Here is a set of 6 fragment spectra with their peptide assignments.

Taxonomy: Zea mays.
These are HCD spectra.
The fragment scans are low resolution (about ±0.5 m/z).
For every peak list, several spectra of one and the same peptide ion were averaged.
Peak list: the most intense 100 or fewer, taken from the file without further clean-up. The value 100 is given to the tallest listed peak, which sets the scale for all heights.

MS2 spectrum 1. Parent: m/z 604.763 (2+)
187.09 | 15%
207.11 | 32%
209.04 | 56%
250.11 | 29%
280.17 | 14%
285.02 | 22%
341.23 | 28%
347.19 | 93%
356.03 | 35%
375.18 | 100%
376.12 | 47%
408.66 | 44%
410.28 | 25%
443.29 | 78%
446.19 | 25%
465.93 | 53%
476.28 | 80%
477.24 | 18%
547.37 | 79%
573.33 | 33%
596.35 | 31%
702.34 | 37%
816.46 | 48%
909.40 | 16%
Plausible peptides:
* QPS[+79.9663]PENTIDK, probability 0.90
PTMs: phosphorylation on S3; Share of listed intensity explained: 41%; Bond coverage: 3 of 9; Order not fixed by the main ion series: Q1-S3, P4-N6, I8-K10
Fragment ions:
- 375.18: y3
- 476.28: y4
- 816.46: y7
- 408.66: y7²⁺
- 443.29: y8-H3PO4²⁺
- 209.04: b2-NH3
- 477.24: y4 iso1

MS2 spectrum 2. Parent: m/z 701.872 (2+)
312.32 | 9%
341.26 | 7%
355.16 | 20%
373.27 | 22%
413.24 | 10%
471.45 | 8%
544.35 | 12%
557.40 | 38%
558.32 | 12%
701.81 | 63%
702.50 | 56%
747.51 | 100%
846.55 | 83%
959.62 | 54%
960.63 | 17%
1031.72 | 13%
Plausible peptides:
* PGMSALVTGGASGIGK, probability 0.90
PTMs: none; Share of listed intensity explained: 68%; Bond coverage: 4 of 15; Order not fixed by the main ion series: P1-S4, T8-K16
Fragment ions:
- 747.51: y9
- 846.55: y10
- 959.62: y11
- 373.27: b4
- 557.40: b6
- 471.45: y11-H2O²⁺
- 355.16: b4-H2O
- 558.32: b6 iso1
- 960.63: y11 iso1

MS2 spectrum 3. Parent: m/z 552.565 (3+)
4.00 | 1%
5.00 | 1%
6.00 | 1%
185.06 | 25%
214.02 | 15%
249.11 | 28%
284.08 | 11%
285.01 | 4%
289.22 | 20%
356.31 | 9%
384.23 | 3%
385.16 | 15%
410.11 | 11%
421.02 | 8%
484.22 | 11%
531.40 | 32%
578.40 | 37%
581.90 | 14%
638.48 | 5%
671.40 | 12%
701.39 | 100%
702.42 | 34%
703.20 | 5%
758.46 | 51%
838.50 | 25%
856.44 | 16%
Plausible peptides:
* M[+15.9949]S[+79.9663]DAAM[+15.9949]VHPSEVAAK, probability 0.90
PTMs: oxidation on M1, phosphorylation on S2 and oxidation on M6; Share of listed intensity explained: 46%; Bond coverage: 5 of 14; Order not fixed by the main ion series: M1-S2, D3-A4, A5-V7, P9-V12, A13-K15
Fragment ions:
- 289.22: y3
- 701.39: y7
- 838.50: y8
- 578.40: y11²⁺
- 671.40: y13²⁺
- 702.42: y7 iso1

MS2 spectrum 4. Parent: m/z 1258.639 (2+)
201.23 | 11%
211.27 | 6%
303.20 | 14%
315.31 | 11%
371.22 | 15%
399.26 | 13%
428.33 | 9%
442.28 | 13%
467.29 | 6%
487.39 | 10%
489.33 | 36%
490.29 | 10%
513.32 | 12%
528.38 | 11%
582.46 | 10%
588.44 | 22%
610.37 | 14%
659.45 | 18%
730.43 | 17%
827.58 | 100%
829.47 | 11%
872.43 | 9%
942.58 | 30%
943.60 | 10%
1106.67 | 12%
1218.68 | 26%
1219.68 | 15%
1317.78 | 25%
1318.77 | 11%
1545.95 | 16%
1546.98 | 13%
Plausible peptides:
* LC[+57.0215]AAAAGADAVDIVLYDPAAVGVDAK, probability 0.90
PTMs: carbamidomethylation on C2; Share of listed intensity explained: 75%; Bond coverage: 11 of 25; Order not fixed by the main ion series: L1-A5, A6-A10, D12-I13, L15-Y16, G22-K26
Fragment ions:
- 489.33: y5
- 588.44: y6
- 659.45: y7
- 730.43: y8
- 827.58: y9
- 942.58: y10
- 1218.68: y12
- 1317.78: y13
- 1545.95: y15
- 487.39: b5
- 872.43: b10
- 201.23: y2-NH3
- 315.31: y3-H2O
- 399.26: b4-NH3
- 490.29: y5 iso1
- 943.60: y10 iso1
- 1219.68: y12 iso1
- 1318.77: y13 iso1
- 1546.98: y15 iso1

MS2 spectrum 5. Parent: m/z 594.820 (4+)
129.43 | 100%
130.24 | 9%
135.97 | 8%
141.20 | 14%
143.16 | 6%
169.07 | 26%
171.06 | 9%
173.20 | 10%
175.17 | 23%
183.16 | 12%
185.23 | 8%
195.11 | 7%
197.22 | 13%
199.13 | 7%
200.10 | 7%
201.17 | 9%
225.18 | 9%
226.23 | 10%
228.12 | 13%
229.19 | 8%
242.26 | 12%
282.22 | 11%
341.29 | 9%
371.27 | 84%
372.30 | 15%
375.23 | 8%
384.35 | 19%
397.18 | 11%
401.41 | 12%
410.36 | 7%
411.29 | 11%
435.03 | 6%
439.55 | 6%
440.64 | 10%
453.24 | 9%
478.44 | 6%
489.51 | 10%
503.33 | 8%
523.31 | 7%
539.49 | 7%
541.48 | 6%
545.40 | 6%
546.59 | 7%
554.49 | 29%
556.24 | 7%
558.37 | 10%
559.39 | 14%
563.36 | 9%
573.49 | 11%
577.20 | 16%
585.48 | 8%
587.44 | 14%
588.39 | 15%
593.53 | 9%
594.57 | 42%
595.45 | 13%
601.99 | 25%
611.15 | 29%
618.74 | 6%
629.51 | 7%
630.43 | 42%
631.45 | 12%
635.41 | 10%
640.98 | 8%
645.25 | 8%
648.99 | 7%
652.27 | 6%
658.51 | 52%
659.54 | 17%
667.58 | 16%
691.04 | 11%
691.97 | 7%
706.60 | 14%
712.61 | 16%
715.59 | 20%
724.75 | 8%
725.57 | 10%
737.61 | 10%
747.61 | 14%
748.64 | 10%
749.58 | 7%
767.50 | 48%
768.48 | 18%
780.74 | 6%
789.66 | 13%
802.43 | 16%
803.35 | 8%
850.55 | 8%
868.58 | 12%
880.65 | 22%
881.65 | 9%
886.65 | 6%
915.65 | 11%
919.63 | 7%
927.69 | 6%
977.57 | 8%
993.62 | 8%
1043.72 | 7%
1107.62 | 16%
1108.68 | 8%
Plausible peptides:
* LKPAIEM[+15.9949]EDLINLLHGSDPVR, probability 0.99
PTMs: oxidation on M7; Share of listed intensity explained: 38%; Bond coverage: 14 of 20; Order not fixed by the main ion series: L1-K2, P3-A4, E6-M7, E8-D9, S17-D18, P19-V20
Fragment ions:
- 175.17: y1
- 371.27: y3
- 573.49: y5
- 630.43: y6
- 767.50: y7
- 384.35: y7²⁺
- 880.65: y8
- 993.62: y9
- 1107.62: y10
- 554.49: y10²⁺
- 611.15: y11²⁺
- 667.58: y12²⁺
- 789.66: y14²⁺
- 927.69: y16²⁺
- 242.26: b2
- 410.36: b4
- 523.31: b5
- 545.40: y10-H2O²⁺
- 658.51: y12-H2O²⁺
- 225.18: b2-NH3
- 635.41: b11²⁺ or b6-NH3
- 372.30: y3 iso1
- 631.45: y6 iso1
- 768.48: y7 iso1
- 881.65: y8 iso1
- 1108.68: y10 iso1

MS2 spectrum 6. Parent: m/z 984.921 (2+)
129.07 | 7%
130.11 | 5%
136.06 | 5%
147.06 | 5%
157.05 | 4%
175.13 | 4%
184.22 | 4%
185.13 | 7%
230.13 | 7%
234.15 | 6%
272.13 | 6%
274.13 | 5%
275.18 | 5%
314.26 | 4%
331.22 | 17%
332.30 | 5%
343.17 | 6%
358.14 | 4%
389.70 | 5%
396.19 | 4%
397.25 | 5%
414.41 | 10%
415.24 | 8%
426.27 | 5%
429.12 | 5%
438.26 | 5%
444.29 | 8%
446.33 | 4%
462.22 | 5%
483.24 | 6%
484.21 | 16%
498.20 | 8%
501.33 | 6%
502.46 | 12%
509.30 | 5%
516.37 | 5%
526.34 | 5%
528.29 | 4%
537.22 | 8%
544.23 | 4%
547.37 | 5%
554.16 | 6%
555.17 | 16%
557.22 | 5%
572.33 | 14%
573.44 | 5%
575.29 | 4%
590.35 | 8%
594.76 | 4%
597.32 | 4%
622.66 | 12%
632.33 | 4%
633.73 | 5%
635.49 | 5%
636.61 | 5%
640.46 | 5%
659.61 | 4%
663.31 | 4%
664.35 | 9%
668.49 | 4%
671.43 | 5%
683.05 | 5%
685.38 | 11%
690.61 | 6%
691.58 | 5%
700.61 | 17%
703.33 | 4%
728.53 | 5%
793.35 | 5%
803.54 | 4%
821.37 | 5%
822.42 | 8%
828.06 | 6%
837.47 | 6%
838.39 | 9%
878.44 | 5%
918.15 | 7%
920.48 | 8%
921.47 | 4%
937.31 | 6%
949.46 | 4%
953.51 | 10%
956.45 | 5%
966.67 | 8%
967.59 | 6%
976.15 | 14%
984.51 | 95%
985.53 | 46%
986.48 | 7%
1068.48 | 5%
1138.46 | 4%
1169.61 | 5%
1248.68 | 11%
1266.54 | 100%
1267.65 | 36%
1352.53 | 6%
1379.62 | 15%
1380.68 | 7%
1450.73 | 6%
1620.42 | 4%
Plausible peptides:
* QTSDSALPTDDSSSMDPSK, probability 0.99
PTMs: none; Share of listed intensity explained: 35%; Bond coverage: 13 of 18; Order not fixed by the main ion series: Q1-T2, S3-S5, S14-M15
Fragment ions:
- 147.06: y1
- 234.15: y2
- 331.22: y3
- 446.33: y4
- 664.35: y6
- 838.39: y8
- 953.51: y9
- 1068.48: y10
- 1169.61: y11
- 1266.54: y12
- 1379.62: y13
- 1450.73: y14
- 230.13: b2
- 590.35: b6
- 703.33: b7
- 129.07: y1-H2O
- 314.26: y3-NH3
- 821.37: y8-NH3
- 501.33: b5-H2O
- 572.33: b6-H2O
- 685.38: b7-H2O
- 976.15: parent-H2O²⁺
- 573.44: b6-H2O iso1
- 1267.65: y12 iso1
- 1380.68: y13 iso1